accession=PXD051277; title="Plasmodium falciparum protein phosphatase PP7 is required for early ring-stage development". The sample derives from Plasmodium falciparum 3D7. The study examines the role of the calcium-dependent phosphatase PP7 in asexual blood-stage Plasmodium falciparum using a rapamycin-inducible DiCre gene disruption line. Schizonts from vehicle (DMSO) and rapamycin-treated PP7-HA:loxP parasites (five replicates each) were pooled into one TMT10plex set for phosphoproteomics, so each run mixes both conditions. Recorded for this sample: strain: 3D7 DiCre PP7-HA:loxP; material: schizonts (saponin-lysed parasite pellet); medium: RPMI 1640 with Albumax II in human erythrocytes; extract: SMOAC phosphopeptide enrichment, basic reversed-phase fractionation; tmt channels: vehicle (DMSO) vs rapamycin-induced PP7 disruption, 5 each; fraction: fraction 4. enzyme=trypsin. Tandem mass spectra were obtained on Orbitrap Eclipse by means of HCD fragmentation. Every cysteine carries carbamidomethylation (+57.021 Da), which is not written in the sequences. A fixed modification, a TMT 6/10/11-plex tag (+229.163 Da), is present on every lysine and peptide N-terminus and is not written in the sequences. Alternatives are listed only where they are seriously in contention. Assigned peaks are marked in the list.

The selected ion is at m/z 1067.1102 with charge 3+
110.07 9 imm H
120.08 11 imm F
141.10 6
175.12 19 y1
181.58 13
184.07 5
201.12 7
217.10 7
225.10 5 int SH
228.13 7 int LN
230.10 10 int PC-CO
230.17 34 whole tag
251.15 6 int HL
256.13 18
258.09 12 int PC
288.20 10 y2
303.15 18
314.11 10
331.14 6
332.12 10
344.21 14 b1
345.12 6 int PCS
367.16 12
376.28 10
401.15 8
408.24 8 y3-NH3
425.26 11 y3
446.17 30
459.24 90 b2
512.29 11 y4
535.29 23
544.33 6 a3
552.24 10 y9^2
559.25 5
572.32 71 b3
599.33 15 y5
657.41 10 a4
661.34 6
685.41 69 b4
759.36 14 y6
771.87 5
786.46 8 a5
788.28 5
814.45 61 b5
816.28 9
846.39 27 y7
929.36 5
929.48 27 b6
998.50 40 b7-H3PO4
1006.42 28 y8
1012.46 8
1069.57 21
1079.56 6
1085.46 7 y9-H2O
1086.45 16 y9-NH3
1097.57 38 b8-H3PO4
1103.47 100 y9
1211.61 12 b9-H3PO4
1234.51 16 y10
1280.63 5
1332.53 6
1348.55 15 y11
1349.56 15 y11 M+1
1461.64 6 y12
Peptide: NDLLEDS[Phospho]VNS[Phospho]FDLNMPCSCSSHLR
Match probability: 99%
Mods: phosphorylation on S7 and phosphorylation on S10; Molecular formula: C122[13C]4H202N35[15N]O51P2S3; Calculated mass: 3198.3062 Da; Precursor mass error: +0.8 ppm; Explained intensity: 77%; Backbone bonds with an ion: 18 of 23; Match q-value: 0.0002; Measured neutral mass: 3198.309 Da; Order not shown by the fragments: S7-D12